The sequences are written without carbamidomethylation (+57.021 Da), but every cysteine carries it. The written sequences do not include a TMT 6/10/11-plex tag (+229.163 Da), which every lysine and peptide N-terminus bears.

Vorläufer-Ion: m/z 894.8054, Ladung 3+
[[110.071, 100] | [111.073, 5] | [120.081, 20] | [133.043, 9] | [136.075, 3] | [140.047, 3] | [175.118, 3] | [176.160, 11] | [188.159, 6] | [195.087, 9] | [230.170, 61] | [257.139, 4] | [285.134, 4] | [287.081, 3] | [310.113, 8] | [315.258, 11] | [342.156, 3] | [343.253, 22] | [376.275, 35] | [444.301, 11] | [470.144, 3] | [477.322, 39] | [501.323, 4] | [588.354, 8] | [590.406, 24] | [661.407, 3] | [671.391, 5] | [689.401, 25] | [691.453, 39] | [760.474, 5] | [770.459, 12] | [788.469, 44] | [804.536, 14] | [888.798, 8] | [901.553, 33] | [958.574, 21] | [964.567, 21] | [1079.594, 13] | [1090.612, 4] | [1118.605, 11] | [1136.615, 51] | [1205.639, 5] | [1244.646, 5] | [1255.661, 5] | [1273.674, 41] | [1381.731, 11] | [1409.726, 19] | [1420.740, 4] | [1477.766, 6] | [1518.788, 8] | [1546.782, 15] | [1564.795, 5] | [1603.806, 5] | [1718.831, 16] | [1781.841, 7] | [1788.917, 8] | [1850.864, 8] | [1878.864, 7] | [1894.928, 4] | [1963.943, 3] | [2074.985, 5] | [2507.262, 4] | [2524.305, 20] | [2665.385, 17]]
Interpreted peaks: {"110.071": "imm. H", "111.073": "imm. H iso1", "120.081": "imm. F", "133.043": "imm. C(cam)", "195.087": "int(HG)", "230.170": "whole tag", "257.139": "int(FH-CO)", "285.134": "int(FH)", "310.113": "int(HGD)", "315.258": "a1", "342.156": "int(GFH)", "343.253": "b1", "376.275": "y1", "444.301": "b2", "470.144": "int(HGDC)", "477.322": "y2", "501.323": "b3", "588.354": "b4", "590.406": "y3", "661.407": "a5", "671.391": "b5-H2O", "689.401": "b5", "691.453": "y4", "760.474": "a6", "770.459": "b6-H2O", "788.469": "b6", "804.536": "y5", "888.798": "prec-H2O 3+", "901.553": "b7", "958.574": "b8", "964.567": "y6", "1079.594": "y7", "1090.612": "a9", "1118.605": "b9", "1136.615": "y8", "1205.639": "b10", "1244.646": "b11-H2O", "1255.661": "y9-H2O", "1273.674": "y9", "1381.731": "a12", "1409.726": "b12", "1420.740": "y10", "1477.766": "y11", "1518.788": "a13", "1546.782": "b13", "1564.795": "y12", "1603.806": "b14", "1718.831": "b15", "1781.841": "y14", "1850.864": "a16", "1878.864": "b16", "1894.928": "y15", "2074.985": "b18-H2O"}
First choice: LTGSTVLGCSGFHGDCLTLTK - confident, 99%
Modifications: only the fixed ones | Explained intensity: 91% | Backbone bonds with an ion: 20 of 20 | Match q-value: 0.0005 | Measured neutral mass: 2681.394 Da | Stretches of unproven order: none

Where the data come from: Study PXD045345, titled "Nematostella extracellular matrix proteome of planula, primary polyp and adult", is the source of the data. The sample was sourced from Nematostella vectensis. Sample conditions: material: decellularized mesoglea (extracellular matrix). For digestion, trypsin was used. Run on Q Exactive.